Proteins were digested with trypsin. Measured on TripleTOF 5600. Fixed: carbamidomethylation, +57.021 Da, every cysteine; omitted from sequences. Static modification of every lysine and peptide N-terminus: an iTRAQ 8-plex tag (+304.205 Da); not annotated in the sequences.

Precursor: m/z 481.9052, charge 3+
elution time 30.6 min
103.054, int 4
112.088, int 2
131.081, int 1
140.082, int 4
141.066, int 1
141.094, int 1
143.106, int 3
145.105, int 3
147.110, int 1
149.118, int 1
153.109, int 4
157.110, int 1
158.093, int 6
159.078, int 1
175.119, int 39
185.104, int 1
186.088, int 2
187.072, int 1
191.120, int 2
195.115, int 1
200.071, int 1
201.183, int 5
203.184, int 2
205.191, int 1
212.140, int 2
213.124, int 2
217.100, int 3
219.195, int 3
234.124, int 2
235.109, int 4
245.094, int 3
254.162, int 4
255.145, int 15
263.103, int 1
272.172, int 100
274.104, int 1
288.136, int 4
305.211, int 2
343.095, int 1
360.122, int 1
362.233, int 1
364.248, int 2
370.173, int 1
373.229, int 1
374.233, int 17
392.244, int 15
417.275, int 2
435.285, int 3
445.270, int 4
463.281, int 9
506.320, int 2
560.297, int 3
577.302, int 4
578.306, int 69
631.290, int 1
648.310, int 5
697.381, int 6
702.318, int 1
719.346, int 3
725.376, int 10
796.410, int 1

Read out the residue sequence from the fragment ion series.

With a charge of 3+, the precursor at m/z 481.9052 amounts to 1442.694 Da as a neutral molecule.

y ions, from the C-terminus, starting at water plus a proton (19.018):
y1 175.119: +156.101 = R
y2 272.172: +97.053 = P
y(n) 648.310: +376.138 = a stretch of undetermined residues
y(n) 719.346: +71.036 = A
The whole peptide (MH+) lies 724.36 above the last y ion, matching a stretch of undetermined residues

b-ion series, N-terminus onward, starting at 1.007 (a proton):
b1 392.244: +391.237 = S with the terminal +304.21
b2 463.281: +71.037 = A
b3 578.306: +115.025 = D
b4 725.376: +147.070 = F
b5 796.410: +71.034 = A

The steps fix SADFA<376.138>PR, where a mass stands for residues that they leave open.

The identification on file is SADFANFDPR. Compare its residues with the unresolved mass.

376.138 = NFD (calculated 376.138)
The peptide's calculated mass is 1442.710 Da.

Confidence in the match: 0.99
Fragment ions: 175.12 y_1 | 272.17 y_2 | 648.31 y_5 | 719.35 y_6 | 392.24 b_1 | 463.28 b_2 | 578.31 b_3 | 725.38 b_4 | 796.41 b_5 | 157.11 y_1-H2O | 158.09 y_1-NH3 | 254.16 y_2-H2O | 255.15 y_2-NH3 | 370.17 y_3-NH3 | 702.32 y_6-NH3 | 445.27 b_2-H2O | 560.30 b_3-H2O | 364.25 a_1 | 435.29 a_2 | 697.38 a_4 | 159.08 int. AD-CO | 186.09 int. AN | 187.07 int. AD | 235.11 int. DF-CO | 263.10 int. DF | 112.09 R-NH3 immonium | 305.21 cleaved tag